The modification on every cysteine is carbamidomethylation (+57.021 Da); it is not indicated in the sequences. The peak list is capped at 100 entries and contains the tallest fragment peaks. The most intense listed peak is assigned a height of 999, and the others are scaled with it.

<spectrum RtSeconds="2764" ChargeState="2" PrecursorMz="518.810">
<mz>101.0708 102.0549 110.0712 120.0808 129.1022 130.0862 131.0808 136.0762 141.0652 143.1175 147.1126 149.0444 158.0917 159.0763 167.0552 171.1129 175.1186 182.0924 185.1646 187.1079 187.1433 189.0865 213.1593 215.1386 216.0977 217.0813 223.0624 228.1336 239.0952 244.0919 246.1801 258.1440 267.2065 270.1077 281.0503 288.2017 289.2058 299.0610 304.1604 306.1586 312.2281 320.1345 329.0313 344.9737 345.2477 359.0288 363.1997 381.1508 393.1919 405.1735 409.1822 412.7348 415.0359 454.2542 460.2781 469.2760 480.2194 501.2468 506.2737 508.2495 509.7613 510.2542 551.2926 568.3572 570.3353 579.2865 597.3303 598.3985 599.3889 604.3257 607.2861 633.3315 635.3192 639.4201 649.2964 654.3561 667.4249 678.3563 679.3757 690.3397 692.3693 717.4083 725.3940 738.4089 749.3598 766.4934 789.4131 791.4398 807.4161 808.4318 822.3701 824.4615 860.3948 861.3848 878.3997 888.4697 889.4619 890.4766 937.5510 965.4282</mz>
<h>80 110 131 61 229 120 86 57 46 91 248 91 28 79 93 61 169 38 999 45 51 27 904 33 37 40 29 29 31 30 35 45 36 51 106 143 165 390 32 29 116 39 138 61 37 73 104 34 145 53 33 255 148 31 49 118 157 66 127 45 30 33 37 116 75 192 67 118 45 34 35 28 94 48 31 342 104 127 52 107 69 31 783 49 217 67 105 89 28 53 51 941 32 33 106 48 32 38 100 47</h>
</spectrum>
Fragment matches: [(147.1126, "y1"), (246.1801, "y2"), (345.2477, "y3"), (460.2781, "y4"), (597.3303, "y5"), (654.3561, "y6"), (725.3940, "y7"), (363.1997, "y7^2"), (824.4615, "y8"), (412.7348, "y8^2"), (937.5510, "y9"), (469.2760, "y9^2"), (213.1593, "b2"), (312.2281, "b3"), (692.3693, "b7"), (791.4398, "b8"), (129.1022, "y1-H2O"), (130.0862, "y1-NH3"), (185.1646, "a2"), (143.1175, "int. VA-CO"), (171.1129, "int. VA"), (228.1336, "int. VAG"), (381.1508, "int. AGHD"), (409.1822, "int. GHDV"), (110.0712, "immonium H")]
Top candidate: VLVAGHDVVK - 99%
Calculated mass: 1035.6077 Da
Backbone bonds with an ion: 9 of 9
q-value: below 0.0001
Probably co-isolated: ASENELSMR [z=2] - b2 159.0763, y1 175.1186, y2 306.1586, y3 393.1919, y4 506.2737, y5 635.3192, y6 749.3598, y7 878.3997, y8 965.4282

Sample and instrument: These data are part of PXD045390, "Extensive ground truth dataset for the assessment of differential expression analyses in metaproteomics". Proteolytic enzyme: trypsin. Fragmentation was carried out by HCD, with Orbitrap Exploris 480 as the instrument.